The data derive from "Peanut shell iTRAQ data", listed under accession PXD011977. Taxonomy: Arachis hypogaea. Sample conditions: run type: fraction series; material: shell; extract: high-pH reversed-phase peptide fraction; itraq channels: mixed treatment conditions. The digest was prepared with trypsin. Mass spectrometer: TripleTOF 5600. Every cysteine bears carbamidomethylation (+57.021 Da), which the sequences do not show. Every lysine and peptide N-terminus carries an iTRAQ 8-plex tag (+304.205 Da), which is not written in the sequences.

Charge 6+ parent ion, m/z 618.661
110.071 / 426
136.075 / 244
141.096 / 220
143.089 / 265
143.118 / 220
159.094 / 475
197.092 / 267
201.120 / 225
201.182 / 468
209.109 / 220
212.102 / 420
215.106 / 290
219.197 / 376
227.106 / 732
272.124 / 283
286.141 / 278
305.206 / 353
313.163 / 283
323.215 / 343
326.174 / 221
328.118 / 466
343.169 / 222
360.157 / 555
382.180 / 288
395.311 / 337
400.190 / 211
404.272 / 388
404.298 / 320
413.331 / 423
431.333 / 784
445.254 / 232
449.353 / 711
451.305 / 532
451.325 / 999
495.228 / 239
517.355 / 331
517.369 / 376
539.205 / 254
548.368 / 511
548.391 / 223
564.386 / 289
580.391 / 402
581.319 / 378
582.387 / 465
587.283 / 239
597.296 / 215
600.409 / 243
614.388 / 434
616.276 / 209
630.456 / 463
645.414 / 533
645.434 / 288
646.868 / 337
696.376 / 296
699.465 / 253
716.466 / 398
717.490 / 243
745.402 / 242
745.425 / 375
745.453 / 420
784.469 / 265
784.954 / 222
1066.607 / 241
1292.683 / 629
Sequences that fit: {"VLLSICSLLTDPNPDDPLM[Oxidation]PEIAHMYK": 0.90}
Mods: oxidation on M19
Theoretical neutral mass: 3705.9281 Da
Bonds covered: 8 of 26
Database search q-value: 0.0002
Precursor neutral mass: 3705.922 Da
Order taken from the database: V1-L2, I5-M19, P20-E21, I22-H24
Peak identities:
110.071 / 426 (H immonium)
136.075 / 244 (Y immonium)
141.096 / 220 (?)
143.089 / 265 (?)
143.118 / 220 (?)
159.094 / 475 (?)
197.092 / 267 (?)
201.120 / 225 (?)
201.182 / 468 (?)
209.109 / 220 (?)
212.102 / 420 (?)
215.106 / 290 (?)
219.197 / 376 (?)
227.106 / 732 (?)
272.124 / 283 (?)
286.141 / 278 (?)
305.206 / 353 (?)
313.163 / 283 (?)
323.215 / 343 (?)
326.174 / 221 (int. DPL)
328.118 / 466 (int. PDD)
343.169 / 222 (?)
360.157 / 555 (?)
382.180 / 288 (?)
395.311 / 337 (?)
400.190 / 211 (?)
404.272 / 388 (?)
404.298 / 320 (?)
413.331 / 423 (?)
431.333 / 784 (?)
445.254 / 232 (?)
449.353 / 711 (?)
451.305 / 532 (?)
451.325 / 999 (y1)
495.228 / 239 (?)
517.355 / 331 (?)
517.369 / 376 (b2)
539.205 / 254 (?)
548.368 / 511 (?)
548.391 / 223 (?)
564.386 / 289 (?)
580.391 / 402 (?)
581.319 / 378 (?)
582.387 / 465 (?)
587.283 / 239 (?)
597.296 / 215 (?)
600.409 / 243 (?)
614.388 / 434 (y2)
616.276 / 209 (?)
630.456 / 463 (b3)
645.414 / 533 (?)
645.434 / 288 (?)
646.868 / 337 (y8(2+))
696.376 / 296 (?)
699.465 / 253 (b4-H2O)
716.466 / 398 (?)
717.490 / 243 (b4)
745.402 / 242 (?)
745.425 / 375 (y3)
745.453 / 420 (?)
784.469 / 265 (?)
784.954 / 222 (?)
1066.607 / 241 (y6)
1292.683 / 629 (y8)